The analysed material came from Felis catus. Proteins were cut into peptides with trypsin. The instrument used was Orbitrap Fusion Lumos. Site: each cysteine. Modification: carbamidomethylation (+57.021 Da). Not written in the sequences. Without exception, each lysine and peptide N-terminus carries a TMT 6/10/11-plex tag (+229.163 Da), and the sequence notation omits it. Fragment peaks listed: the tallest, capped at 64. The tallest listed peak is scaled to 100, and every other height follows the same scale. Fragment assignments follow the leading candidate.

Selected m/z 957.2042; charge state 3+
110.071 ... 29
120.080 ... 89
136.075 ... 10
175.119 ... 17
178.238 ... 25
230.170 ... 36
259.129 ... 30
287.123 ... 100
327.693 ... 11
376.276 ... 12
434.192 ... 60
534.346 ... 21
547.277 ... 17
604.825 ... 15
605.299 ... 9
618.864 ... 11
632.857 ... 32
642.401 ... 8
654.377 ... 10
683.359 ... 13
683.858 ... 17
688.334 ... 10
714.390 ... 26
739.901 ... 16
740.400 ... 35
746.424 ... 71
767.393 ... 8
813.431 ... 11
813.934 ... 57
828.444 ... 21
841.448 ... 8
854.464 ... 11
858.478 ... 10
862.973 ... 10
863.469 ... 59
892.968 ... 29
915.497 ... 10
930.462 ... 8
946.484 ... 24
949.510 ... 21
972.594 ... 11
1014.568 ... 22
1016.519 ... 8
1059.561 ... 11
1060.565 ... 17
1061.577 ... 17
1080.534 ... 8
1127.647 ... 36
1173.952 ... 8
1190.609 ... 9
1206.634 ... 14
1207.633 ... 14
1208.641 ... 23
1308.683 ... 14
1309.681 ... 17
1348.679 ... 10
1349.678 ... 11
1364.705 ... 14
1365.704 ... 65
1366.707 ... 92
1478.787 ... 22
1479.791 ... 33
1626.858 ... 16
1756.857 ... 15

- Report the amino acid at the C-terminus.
  K (lysine).

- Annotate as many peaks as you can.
  y1 376.28; y3 534.35; y5 746.42; y7 972.59; b4 642.40; b6 858.48; b7 915.50; b8 1014.57; b9 1127.65; b10 2+ 632.86; b11 2+ 714.39; b13 2+ 828.44; b14 2+ 892.97; b15 2+ 949.51; y13-H2O 2+ 862.97; y13-NH3 2+ 863.47; b6-NH3 841.45; Imm-H 110.07; Imm-Y 136.08; cleaved tag 230.17

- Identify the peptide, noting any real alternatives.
    DILATN(+0.98)GVIHYIDELLIPDSAK (0.98)

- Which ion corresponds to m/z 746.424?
  Identity of m/z 746.424: y5 - the last 5 residues (PDSAK), charge 1+.